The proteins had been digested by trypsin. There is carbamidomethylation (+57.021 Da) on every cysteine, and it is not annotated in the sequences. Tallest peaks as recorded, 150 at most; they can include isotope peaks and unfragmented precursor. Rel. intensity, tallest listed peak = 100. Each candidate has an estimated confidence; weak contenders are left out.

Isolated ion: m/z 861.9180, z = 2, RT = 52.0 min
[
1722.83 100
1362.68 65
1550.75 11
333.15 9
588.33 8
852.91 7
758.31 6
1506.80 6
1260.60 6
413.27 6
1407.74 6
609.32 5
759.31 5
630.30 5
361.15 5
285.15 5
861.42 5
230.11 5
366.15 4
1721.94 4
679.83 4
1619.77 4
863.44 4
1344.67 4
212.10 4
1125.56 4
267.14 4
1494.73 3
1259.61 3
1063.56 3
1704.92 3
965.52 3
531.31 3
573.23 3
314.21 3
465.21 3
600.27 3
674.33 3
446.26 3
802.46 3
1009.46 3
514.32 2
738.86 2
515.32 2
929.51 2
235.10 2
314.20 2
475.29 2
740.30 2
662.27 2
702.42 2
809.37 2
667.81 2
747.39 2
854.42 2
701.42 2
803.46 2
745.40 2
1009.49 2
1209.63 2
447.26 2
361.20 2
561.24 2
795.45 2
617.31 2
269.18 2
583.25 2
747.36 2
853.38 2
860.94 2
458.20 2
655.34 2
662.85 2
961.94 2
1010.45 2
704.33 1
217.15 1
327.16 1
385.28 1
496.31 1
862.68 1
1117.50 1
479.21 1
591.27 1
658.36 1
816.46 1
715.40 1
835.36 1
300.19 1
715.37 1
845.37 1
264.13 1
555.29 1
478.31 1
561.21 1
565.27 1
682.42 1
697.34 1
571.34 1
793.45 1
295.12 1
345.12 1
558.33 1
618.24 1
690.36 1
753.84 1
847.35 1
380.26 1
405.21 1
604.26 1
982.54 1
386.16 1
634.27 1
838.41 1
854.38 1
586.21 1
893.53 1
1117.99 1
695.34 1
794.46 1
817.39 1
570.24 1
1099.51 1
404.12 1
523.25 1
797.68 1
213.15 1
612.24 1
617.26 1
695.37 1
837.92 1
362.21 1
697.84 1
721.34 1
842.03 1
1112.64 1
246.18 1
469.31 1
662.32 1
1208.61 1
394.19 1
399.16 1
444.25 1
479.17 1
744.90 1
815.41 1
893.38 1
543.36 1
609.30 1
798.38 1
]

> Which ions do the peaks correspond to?
246.18: y2; 361.20: y3; 531.31: y5; 588.33: y6; 701.42: y7; 802.46: y8; 965.52: y9; 1362.68: y13; 747.36: y14^2; 1550.75: y15; 230.11: b3; 361.15: b4; 458.20: b5; 573.23: b6; 758.31: b8; 1344.67: y13-18; 738.86: y14-17^2; 817.39: y16-18^2; 612.24: b7-18; 740.30: b8-18; 1117.50: b11-18; 852.91: parent-18^2; 1722.83: parent; 662.27: PDGQYT internal; 759.31: b8 13C; 803.46: y8 13C

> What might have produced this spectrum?
ATGMPDGQYTLGGLDVK, probability 0.99
Likely also present: TIVVTGSGNVAIYAVEK [z=2] - 314.21: b3; 413.27: b4; 446.26: y4; 514.32: b5; 609.32: y5; 715.40: b8; 1063.56: y10; 1407.74: y14; 1506.80: y15